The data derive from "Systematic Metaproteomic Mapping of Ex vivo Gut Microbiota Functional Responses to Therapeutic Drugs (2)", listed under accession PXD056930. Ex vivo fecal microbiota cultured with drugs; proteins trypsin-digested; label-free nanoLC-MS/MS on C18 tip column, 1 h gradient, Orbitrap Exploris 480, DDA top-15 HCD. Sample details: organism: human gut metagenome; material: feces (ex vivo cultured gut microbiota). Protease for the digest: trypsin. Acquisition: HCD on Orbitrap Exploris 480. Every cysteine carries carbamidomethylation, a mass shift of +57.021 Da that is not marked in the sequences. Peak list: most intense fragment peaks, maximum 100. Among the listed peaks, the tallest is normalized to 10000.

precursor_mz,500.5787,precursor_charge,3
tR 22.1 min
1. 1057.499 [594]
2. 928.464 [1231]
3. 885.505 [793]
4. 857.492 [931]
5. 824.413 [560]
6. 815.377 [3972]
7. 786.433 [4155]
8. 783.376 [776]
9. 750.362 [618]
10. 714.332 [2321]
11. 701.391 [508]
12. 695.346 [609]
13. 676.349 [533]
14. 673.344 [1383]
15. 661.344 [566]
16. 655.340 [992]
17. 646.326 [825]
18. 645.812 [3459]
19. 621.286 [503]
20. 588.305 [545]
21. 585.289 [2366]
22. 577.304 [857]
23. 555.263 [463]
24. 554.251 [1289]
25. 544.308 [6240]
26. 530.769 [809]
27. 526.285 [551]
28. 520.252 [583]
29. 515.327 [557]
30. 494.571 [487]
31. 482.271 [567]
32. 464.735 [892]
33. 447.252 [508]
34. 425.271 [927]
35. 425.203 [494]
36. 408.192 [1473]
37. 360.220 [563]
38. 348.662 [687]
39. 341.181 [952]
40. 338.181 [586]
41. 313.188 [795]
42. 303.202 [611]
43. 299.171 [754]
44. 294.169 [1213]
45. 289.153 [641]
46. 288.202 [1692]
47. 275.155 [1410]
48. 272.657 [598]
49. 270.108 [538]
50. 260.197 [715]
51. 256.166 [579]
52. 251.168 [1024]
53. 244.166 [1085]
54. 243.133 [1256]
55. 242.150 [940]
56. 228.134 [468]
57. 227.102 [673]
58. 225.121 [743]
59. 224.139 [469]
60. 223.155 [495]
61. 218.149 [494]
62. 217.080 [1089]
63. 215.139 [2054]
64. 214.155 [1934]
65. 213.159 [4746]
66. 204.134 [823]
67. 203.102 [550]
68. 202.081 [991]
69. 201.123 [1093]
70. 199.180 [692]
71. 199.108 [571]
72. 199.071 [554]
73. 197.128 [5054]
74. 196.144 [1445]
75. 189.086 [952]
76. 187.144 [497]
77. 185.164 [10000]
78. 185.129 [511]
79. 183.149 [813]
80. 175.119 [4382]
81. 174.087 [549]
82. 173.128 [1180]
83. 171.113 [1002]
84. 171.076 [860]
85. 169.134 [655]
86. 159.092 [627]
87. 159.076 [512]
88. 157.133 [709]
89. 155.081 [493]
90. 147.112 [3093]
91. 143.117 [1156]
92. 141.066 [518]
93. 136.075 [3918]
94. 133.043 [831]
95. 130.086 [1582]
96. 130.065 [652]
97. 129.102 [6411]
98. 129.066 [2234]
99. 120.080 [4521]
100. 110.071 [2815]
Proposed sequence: QINSELTECHIR
Reliability: 99%
Mods: only the fixed ones
Formula: C61H102N20O22S
Mass error: -3.7 ppm
Neutral mass: 1498.714 Da
What each peak is: 110.071 is Imm-H, 133.043 is Imm-C(cam), 175.119 is y1, 214.155 is a2, 224.139 is b2-H2O, 225.121 is b2-NH3, 242.150 is b2, 288.202 is y2, 338.181 is b3-H2O, 348.662 is y5-H2O²⁺, 408.192 is y6²⁺, 464.735 is y7²⁺, 494.571 is precursor-H2O³⁺, 520.252 is y8-H2O²⁺, 554.251 is b5-H2O, 585.289 is y4, 621.286 is y10-NH3²⁺, 714.332 is y5, 750.362 is precursor²⁺, 815.377 is y6, 928.464 is y7, 1057.499 is y8
Apparently also in the isolation window: IVIEPSGVGK (2+), giving 147.112 is y1, 204.134 is y2, 213.159 is b2, 303.202 is y3, 360.220 is y4, 447.252 is y5, 544.308 is y6, 673.344 is y7, 786.433 is y8, 885.505 is y9